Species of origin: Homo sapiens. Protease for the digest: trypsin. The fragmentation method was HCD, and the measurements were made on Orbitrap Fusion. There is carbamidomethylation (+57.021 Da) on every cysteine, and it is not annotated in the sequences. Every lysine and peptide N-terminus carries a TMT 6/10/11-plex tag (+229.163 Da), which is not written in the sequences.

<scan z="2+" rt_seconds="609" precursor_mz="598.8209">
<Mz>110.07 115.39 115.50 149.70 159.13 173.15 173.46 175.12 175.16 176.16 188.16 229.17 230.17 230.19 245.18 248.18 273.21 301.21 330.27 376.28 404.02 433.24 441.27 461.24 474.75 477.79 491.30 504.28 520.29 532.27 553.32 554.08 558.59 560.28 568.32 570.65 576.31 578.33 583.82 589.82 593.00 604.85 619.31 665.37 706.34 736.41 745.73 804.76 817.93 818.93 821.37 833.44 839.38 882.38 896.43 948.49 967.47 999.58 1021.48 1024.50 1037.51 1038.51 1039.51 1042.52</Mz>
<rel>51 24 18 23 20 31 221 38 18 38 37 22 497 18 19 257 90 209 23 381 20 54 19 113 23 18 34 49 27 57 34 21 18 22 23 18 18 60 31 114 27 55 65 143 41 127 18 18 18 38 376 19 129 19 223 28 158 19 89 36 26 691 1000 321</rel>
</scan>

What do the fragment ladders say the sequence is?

Precursor (2+) at m/z 598.8209: neutral mass 1195.627 Da.

y ions in order from the C-terminus, measured from water plus a proton (19.018):
y1 376.28: +357.26 = K(+229.16)
y2 491.30: +115.02 = D
y3 578.33: +87.03 = S
y4 665.37: +87.04 = S
y5 736.41: +71.04 = A
y6 896.43: +160.02 = C(+57.02)
Delta (MH+ - last y): 300.20 = A with the terminal +229.16

b series, read from the N-terminus, beginning at a proton (1.007):
b1 301.21: +300.20 = A with the terminal +229.16
b2 461.24: +160.03 = C(+57.02)
b3 532.27: +71.03 = A
b4 619.31: +87.04 = S
b5 706.34: +87.03 = S
b6 821.37: +115.03 = D
End of the b ladder to MH+ - H2O: 357.25 = K(+229.16)

The matched peptide is ACASSDK, calculated mass 1195.627 Da.

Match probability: 99%
Labelled peaks:
- y1 +K, 376.28
- y2 +D, 491.30
- y3 +S, 578.33
- y4 +S, 665.37
- y5 +A, 736.41
- y6 +C, 896.43
- b1 +A, 301.21
- b2 +C, 461.24
- b3 +A, 532.27
- b4 +S, 619.31
- b5 +S, 706.34
- b6 +D, 821.37
- a1, 273.21
- a2, 433.24
- a3, 504.28
- p-H2O(2+), 589.82
- cleaved tag, 230.17